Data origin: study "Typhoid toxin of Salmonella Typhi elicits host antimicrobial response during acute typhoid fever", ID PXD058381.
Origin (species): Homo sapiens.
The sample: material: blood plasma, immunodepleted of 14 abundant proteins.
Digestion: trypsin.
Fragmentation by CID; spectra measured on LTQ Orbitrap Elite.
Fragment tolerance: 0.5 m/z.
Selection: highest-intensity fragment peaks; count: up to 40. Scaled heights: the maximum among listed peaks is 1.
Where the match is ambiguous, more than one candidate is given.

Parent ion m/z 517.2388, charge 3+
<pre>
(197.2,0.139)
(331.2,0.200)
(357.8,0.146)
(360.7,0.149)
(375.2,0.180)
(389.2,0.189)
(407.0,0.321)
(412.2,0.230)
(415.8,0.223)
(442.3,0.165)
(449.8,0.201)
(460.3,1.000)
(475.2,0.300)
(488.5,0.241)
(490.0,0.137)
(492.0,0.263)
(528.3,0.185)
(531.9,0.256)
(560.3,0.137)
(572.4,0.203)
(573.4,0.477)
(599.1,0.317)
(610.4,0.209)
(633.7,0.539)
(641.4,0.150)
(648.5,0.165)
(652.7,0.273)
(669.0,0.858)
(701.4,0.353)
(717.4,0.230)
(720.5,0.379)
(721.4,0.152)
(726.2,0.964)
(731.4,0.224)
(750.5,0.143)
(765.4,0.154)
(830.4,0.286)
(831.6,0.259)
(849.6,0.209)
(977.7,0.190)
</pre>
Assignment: VNKDDEEFIESN[Ammonia-loss]K
Estimated probability: 0.75
Annotation: b2-NH3 at 197.2, y3 at 331.2, y6^2 at 360.7, b7-H2O^2 at 407.0, b7^2 at 415.8, y4-H2O at 442.3, y4 at 460.3, y8^2 at 490.0, b5 at 572.4, y5 at 573.4, b10^2 at 610.4, y11^2 at 669.0, b6 at 701.4, y6 at 720.5, y6+i at 721.4, y12^2 at 726.2, b7 at 830.4, y7 at 849.6